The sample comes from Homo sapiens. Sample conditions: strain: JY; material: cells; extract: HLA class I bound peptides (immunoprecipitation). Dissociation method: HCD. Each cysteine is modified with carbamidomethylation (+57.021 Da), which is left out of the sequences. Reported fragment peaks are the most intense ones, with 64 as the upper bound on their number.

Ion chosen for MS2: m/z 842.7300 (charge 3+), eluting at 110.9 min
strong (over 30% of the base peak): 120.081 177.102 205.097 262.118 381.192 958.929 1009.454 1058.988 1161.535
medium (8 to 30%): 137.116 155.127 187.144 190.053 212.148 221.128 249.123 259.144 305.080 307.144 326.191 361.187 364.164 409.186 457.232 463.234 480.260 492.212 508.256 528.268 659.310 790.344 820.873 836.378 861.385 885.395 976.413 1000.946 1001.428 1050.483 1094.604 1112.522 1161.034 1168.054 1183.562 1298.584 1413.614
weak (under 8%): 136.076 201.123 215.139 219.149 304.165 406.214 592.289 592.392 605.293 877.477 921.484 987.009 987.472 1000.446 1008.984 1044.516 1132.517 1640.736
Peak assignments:
120.08 → F immonium
177.10 → a2
205.10 → b2
262.12 → b3
304.17 → int GFV
381.19 → a4
409.19 → b4
480.26 → a5
508.26 → b5
1000.45 → b9
1050.48 → b19^2
Interpretation: GFGFVTFEN[+0.9840]SADADRAREKLHGT
Match confidence: medium, 70%
Alternative assignments: none close
Neutral mass: 2525.168 Da